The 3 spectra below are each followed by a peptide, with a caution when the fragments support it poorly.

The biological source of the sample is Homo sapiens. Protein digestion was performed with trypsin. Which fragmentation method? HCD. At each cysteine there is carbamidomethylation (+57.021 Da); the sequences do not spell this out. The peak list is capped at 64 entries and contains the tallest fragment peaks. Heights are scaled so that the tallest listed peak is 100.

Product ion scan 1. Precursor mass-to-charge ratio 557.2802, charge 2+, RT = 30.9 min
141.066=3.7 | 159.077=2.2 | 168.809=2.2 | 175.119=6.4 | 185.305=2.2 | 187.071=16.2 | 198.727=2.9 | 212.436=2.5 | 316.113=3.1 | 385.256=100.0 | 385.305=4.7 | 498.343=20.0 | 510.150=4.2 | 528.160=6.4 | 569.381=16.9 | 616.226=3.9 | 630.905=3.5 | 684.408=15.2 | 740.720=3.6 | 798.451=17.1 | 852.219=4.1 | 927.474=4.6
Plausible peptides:
  AN(deam)ENDAIPIR | firm, 99%
Precursor mass error: -0.3 ppm | Precursor neutral mass: 1112.546 Da
Fragment assignments: 175.12 y1 +R; 385.26 y3 +PI; 498.34 y4 +I; 569.38 y5 +A; 684.41 y6 +D; 798.45 y7 +N; 187.07 b2 +AN(deam); 316.11 b3 +E; 616.23 b6 +NDA; 528.16 b5-NH3; 159.08 a2

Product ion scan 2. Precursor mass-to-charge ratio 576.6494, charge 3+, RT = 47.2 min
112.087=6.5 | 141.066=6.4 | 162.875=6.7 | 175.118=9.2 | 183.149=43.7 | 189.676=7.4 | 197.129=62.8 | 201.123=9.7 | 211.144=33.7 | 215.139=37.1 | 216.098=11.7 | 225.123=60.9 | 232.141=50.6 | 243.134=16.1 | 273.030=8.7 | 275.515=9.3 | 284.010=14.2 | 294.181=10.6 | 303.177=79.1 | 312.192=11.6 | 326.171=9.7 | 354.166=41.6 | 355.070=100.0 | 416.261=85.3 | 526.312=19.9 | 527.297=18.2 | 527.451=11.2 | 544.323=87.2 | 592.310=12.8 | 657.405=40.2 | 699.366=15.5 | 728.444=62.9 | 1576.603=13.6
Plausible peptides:
  ELEPITTSQALQIAGR selected as M+1 | good, 90%
Precursor neutral mass: 1726.926 Da (M+1 peak)
Fragment assignments: 175.12 y1 +R; 232.14 y2 +G; 303.18 y3 +A; 416.26 y4 +I; 544.32 y5 +Q; 657.41 y6 +L; 728.44 y7 +A; 243.13 b2 +EL; 527.30 y5-NH3; 225.12 b2-H2O; 354.17 b3-H2O; 215.14 a2; 183.15 internal-PI-CO; 211.14 internal-PI; 216.10 internal-SQ; 294.18 internal-PIT-H2O; 312.19 internal-PIT; 112.09 R-NH3 immonium

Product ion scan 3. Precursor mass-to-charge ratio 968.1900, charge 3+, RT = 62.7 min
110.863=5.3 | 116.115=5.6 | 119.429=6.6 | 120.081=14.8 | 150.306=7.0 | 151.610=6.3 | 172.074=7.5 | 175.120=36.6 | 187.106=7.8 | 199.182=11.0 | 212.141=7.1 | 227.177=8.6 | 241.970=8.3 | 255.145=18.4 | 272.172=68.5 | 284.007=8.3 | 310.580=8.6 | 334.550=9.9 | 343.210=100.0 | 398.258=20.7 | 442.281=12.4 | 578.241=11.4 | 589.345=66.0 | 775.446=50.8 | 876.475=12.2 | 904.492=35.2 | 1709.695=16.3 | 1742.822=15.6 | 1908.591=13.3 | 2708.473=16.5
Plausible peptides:
  IIYFDQILVNVGNFFTLESVFVAPR selected as M+1 | tentative, 40%
  IIYFDQILVNVGN(deam)FFTLESVFVAPR | speculative, 20%
  IIYFDQILVN(deam)VGNFFTLESVFVAPR | speculative, 20%
  IIYFDQ(deam)ILVNVGNFFTLESVFVAPR | speculative, 10%
Precursor neutral mass: 2901.548 Da (M+1 peak)
Fragment assignments, taking the likeliest candidate: 175.12 y1 +R; 272.17 y2 +P; 343.21 y3 +A; 442.28 y4 +V; 589.35 y5 +F; 775.45 y7 +SV; 904.49 y8 +E; 227.18 b2 +II; 255.15 y2-NH3; 199.18 a2; 172.07 internal-GN; 120.08 F immonium